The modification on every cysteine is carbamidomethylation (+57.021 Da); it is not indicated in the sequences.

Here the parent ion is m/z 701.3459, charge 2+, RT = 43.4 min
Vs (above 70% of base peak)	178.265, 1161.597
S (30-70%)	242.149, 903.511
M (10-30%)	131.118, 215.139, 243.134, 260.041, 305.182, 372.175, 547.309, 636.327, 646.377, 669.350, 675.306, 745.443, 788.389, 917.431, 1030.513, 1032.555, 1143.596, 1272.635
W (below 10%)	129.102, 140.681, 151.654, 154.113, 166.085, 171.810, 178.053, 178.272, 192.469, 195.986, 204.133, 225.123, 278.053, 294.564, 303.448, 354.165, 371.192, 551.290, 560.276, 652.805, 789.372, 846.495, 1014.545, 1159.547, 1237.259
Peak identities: 560.276: y4; 675.306: y5 +D; 788.389: y6 +L; 917.431: y7 +E; 1030.513: y8 +L; 1159.547: y9 +E; 243.134: b2 +LE; 372.175: b3 +E; 225.123: b2-H2O; 354.165: b3-H2O; 215.139: a2
Call: LEELELDEQQR
How sure: 99%
Precursor mass error: -0.8 ppm | Explained intensity: 23% | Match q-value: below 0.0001

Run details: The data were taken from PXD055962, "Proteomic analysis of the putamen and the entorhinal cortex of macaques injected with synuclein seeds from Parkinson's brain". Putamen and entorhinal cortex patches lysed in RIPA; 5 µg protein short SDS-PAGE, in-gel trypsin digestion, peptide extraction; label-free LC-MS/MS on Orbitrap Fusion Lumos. Experimental condition: organism: Papio (baboon). Proteolysis was carried out with trypsin. Fragment spectra were generated by HCD and measured on Orbitrap Fusion Lumos.